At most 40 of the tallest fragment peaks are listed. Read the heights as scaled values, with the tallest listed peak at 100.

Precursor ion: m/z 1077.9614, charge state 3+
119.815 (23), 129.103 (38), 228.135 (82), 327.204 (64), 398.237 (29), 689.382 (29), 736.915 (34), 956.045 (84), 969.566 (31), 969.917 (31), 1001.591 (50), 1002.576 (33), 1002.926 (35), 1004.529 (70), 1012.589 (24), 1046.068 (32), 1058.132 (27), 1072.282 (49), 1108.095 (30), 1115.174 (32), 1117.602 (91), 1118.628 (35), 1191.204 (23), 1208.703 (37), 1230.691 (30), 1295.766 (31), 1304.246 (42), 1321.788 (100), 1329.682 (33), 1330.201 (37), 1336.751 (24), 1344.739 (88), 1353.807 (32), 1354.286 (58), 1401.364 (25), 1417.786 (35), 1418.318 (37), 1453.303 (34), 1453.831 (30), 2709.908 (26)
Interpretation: INVAQVEVNKLIPLVEKNIISEVQLETAK
Reliability: good, 90%
PTMs: none
Formula: C145H251N37O45
Monoisotopic mass: 3230.8490 Da
Organism: Cellulophaga lytica
Order not shown by the fragments: I1-N2, E7-L11, P13-E16, S21-V23, Q24-K29
Fragment matches: 689.382 -> y6, 1004.529 -> y9, 1117.602 -> y10, 1230.691 -> y11, 1344.739 -> y12, 736.915 -> y13++, 956.045 -> y17++, 1012.589 -> y18++, 1304.246 -> y23++, 1353.807 -> y24++, 228.135 -> b2, 327.204 -> b3, 398.237 -> b4, 1208.703 -> b11, 1321.788 -> b12, 1001.591 -> b18++, 1058.132 -> b19++, 129.103 -> y1-H2O, 1072.282 -> precursor-NH3+++

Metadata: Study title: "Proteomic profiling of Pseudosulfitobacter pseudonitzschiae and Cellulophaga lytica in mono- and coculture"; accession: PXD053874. Organisms in this study: Cellulophaga lytica and Pseudosulfitobacter pseudonitzschiae. Cleavage enzyme: trypsin. Mass spectrometer Orbitrap Exploris 480, fragmentation HCD.